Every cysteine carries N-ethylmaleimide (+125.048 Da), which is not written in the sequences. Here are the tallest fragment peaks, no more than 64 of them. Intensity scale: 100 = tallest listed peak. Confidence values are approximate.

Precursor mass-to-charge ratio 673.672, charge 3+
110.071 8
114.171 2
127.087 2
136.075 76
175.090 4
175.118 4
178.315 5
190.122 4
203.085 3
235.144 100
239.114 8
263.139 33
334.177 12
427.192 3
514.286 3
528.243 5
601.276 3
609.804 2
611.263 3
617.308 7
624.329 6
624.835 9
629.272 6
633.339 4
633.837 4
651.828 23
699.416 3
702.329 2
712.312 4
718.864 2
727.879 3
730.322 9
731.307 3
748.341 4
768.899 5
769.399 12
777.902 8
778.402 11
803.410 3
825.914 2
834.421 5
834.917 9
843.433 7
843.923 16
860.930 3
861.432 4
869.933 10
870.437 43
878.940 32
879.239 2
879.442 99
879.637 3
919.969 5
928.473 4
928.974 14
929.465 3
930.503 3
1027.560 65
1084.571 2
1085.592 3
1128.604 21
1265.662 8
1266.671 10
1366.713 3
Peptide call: YVAMTSTHTPSILCLTR (very high)
Modified residues: only the fixed ones
Chemical formula: C88H143N23O27S2
Intensity explained: 66%
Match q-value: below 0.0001
Neutral mass: 2017.994 Da
Peptide ends: one end was not made by the enzyme
Order not fixed by the main ion series: T5-S6, S11-L13, C14-T16
Peaks accounted for:
110.071 Imm-H
136.075 Imm-Y
175.090 int(AM-CO)
175.118 y(1)
203.085 int(AM)
235.144 a(2)
239.114 int(TH)
263.139 b(2)
334.177 b(3)
427.192 int(TSTH)
514.286 y(8)(2+)
617.308 y(4)
624.329 y(10)-H2O(2+)
633.339 y(10)(2+)
633.837 y(10)(2+) isotope
718.864 y(12)-NH3(2+)
768.899 y(13)-H2O(2+)
777.902 y(13)(2+)
778.402 y(13)(2+) isotope
834.421 y(14)-H2O(2+)
834.917 y(14)-NH3(2+)
869.933 y(15)-H2O(2+)
870.437 y(15)-NH3(2+)
878.940 y(15)(2+)
919.969 y(16)-NH3(2+)
928.473 y(16)(2+)
930.503 y(7)
1027.560 y(8)
1128.604 y(9)
1265.662 y(10)
1266.671 y(10) isotope
1366.713 y(11)

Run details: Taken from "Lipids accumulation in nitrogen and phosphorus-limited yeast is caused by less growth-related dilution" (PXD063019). The study covers Yarrowia lipolytica and Rhodotorula toruloides. Sample details: strain: IFO0880; material: cells; method: label-free data-dependent acquisition, Orbitrap Fusion Lumos. The digest was prepared with trypsin. The data were collected using HCD fragmentation.